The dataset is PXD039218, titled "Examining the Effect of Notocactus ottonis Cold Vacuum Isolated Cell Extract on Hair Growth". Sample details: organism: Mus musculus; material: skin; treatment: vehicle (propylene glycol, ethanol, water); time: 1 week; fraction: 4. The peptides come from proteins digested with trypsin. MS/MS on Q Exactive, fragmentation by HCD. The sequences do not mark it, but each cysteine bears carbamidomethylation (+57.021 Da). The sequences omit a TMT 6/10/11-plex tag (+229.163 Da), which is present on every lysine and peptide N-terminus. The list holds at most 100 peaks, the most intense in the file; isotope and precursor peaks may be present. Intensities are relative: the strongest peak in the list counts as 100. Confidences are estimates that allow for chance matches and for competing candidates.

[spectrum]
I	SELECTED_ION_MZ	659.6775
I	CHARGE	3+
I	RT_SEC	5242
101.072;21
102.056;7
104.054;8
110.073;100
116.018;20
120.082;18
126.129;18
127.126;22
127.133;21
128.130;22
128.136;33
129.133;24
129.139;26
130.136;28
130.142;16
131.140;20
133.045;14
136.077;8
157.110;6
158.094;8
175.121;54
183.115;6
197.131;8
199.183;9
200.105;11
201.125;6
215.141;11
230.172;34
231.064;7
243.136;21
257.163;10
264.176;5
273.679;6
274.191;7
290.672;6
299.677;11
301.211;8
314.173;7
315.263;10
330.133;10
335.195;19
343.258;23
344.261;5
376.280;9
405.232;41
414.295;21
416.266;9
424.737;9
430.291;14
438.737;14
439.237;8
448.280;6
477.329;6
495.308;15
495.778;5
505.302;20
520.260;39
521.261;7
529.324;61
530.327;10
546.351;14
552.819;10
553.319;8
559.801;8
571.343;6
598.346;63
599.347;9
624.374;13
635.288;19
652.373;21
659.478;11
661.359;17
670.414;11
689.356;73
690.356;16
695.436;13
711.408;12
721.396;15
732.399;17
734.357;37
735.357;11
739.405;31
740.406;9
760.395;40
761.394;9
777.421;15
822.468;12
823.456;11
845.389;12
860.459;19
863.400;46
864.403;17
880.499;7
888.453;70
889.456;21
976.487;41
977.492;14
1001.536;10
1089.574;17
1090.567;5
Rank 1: LADCAQLLEVDDMVR - 99%
Modified residues: only the fixed ones
Molecular formula: C80[13C]4H142N21[15N]O28S2
Monoisotopic mass: 1975.9910 Da
Error: +9.9 ppm
Share of listed intensity explained: 64%
Bond coverage: 14 of 14
Protein match: Smoothelin-like protein 1 (Smtnl1, Q99LM3)
Labelled peaks:
y1 +R	175.121
y2 +V	274.191
y3 +M	405.232
y4 +D	520.260
y5 +D	635.288
y6 +V	734.357
y7 +E	863.400
y8 +L	976.487
y9 +L	1089.574
b1 +L	343.258
b2 +A	414.295
b3 +D	529.324
b4 +C	689.356
b5 +A	760.395
b6 +Q	888.453
b7 +L	1001.536
y1-H2O	157.110
y1-NH3	158.094
y2-NH3	257.163
y7-H2O	845.389
a1	315.263
a4	661.359
a5	732.399
a6	860.459
int AQ	200.105
int LE-CO	215.141
int DD	231.064
int LE	243.136
int VDD	330.133
Q immonium	101.072
E immonium	102.056
M immonium	104.054
C(cam) immonium	133.045
whole tag	230.172
reporter ion	126.129
reporter ion	127.126
reporter ion	127.133
reporter ion	128.130
reporter ion	128.136
reporter ion	129.133
reporter ion	129.139
reporter ion	130.136
reporter ion	130.142
reporter ion	131.140
b1 isotope	344.261
y4 isotope	521.261
b3 isotope	530.327
b4 isotope	690.356
y6 isotope	735.357
b5 isotope	761.394
y7 isotope	864.403
b6 isotope	889.456
y8 isotope	977.492